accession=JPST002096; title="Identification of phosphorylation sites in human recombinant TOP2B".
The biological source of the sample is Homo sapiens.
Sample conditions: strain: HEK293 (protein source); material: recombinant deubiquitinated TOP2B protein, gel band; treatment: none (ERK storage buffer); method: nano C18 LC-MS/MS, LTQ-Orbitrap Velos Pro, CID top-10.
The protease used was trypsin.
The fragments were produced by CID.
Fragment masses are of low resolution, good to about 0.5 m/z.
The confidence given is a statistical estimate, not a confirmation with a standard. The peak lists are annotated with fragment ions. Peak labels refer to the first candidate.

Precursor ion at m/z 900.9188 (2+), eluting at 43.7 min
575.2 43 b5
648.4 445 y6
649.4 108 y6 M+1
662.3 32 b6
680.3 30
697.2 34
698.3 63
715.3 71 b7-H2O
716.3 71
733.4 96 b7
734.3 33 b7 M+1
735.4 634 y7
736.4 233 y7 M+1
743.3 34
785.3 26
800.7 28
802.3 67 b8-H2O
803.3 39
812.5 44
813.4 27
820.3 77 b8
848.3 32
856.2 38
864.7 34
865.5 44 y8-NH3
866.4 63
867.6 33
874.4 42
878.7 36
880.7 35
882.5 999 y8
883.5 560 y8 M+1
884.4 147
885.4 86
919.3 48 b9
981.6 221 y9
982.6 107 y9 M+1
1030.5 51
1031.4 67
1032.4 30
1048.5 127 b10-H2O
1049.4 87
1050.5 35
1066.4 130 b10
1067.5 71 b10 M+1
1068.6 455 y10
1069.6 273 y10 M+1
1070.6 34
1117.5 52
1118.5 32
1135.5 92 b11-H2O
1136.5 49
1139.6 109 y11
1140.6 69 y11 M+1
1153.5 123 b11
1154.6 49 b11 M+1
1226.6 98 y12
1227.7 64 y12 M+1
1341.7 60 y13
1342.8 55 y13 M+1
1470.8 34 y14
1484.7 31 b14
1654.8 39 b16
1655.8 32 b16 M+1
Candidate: SNEEDSASVFSPSFGLK
Probability correct: 0.99
Modifications: none | Elemental formula: C78H117N19O30 | Precursor error: +0.9 ppm | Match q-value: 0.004 | Species: Homo sapiens | Neutral mass: 1799.823 Da | Specificity: one end was not made by the enzyme | Stretches of unproven order: S1-E3, P12-F14, G15-L16